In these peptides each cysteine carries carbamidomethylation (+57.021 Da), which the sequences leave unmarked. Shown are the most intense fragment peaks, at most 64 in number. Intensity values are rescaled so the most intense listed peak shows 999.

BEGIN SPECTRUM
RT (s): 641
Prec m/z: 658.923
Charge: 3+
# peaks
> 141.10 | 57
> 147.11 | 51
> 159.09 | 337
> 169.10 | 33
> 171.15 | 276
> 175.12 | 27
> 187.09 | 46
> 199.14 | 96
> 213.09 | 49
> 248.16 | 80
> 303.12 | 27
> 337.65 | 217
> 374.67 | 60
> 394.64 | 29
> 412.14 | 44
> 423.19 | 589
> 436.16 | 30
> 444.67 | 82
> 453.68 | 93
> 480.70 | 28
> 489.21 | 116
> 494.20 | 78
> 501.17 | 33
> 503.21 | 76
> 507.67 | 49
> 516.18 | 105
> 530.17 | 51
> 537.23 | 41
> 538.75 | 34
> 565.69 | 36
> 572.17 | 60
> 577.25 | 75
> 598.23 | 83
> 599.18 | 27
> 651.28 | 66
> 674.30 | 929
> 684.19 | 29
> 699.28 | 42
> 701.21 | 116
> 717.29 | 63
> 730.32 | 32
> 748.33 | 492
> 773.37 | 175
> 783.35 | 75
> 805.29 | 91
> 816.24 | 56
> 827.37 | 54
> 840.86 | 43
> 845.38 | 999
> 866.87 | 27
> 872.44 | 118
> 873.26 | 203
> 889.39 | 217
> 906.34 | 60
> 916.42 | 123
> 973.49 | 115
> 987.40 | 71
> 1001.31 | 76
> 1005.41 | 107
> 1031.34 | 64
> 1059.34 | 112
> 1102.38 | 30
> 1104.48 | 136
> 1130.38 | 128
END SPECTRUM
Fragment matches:
mz,ion
845.38,y7
423.19,y7^2
748.33,y6
159.09,imm. W
873.26,b7
1130.38,b9
916.42,y8
701.21,b5
1059.34,b8
598.23,internal PPNCE
248.16,y2
651.28,y5
1031.34,a8
572.17,b4
374.67,y6^2
141.10,internal AP-28
816.24,b6
827.37,y7-18
147.11,y1
530.17,b8^2
412.14,b3
699.28,internal PPNCET
537.23,y4
565.69,b9^2
169.10,internal AP
501.17,internal PNCE
730.32,y6-18
1102.38,a9
684.19,b5-17
Ranked matches:
1. NCHCEN(+0.98)GWAPPNCETK (confidence 99%)
Modified residues: deamidation on N6 | Formula: C79H115N25O29S3 | Theoretical neutral mass: 1973.7455 Da | Intensity explained: 51% | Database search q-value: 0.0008 | From protein: ADAM metallopeptidase domain 9 (ADAM9, A0A8C0N948) | Protein's organism: Canis lupus | Observed mass: 1973.747 Da

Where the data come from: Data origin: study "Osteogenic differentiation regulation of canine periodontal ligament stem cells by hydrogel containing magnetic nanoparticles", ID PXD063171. Derived from Canis lupus lupus. Cleaved with trypsin. Instrument for these spectra: Q Exactive.